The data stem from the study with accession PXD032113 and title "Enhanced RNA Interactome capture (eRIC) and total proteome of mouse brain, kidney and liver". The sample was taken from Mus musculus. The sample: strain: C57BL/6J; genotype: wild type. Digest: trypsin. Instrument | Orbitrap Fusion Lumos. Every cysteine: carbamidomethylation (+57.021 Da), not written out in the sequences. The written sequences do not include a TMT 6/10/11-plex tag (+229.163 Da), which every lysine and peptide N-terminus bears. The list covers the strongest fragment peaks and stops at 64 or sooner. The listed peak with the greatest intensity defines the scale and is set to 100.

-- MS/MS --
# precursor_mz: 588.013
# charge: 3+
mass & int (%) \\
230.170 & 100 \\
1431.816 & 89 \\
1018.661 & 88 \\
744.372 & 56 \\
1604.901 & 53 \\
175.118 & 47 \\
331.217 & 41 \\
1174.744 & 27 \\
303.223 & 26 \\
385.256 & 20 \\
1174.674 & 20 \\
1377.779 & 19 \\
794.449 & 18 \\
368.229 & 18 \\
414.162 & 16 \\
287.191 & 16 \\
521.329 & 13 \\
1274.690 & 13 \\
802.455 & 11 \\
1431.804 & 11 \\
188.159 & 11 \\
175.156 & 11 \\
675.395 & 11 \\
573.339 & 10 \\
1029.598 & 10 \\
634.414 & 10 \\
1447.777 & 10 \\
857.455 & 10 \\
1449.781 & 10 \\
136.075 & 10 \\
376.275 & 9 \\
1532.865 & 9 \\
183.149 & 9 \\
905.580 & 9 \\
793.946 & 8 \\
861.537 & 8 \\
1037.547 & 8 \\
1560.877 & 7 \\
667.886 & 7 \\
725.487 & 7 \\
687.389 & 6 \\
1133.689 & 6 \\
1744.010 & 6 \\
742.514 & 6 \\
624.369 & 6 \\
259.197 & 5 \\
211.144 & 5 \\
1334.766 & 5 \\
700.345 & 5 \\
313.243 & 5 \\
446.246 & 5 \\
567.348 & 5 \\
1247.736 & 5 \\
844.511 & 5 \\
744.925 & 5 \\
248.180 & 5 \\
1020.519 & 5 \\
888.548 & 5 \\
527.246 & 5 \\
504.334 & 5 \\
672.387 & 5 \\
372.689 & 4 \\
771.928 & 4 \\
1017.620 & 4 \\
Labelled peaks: y1 at 175.118, y3 at 385.256, y4 at 742.514, y5 at 905.580, y6 at 1018.661, y7 at 1133.689, y7++ at 567.348, y8 at 1247.736, y8++ at 624.369, y9 at 1334.766, y9++ at 667.886, y10 at 1431.816, b1 at 331.217, b5 at 744.372, b6 at 857.455, b7 at 1020.519, b8 at 1377.779, y3-NH3 at 368.229, y4-NH3 at 725.487, y5-NH3 at 888.548, a1 at 303.223, internal PL-CO at 183.149, internal PL at 211.144, internal PSND at 414.162, internal YK at 521.329, internal PSNDL at 527.246, internal LYK at 634.414, Imm-Y at 136.075, tag ion at 230.170
Assignment: TPSNDLYKPLR
Reliability: 99%
Modifications: only the fixed ones; Chemical formula: C74[13C]8H134N18[15N]2O22; Share of listed intensity explained: 64%; Cleavages seen: 9 of 10; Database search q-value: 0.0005; Source protein: Programmed cell death 6-interacting protein (Pdcd6ip, Q9WU78); Location: 479-489; Organism: Mus musculus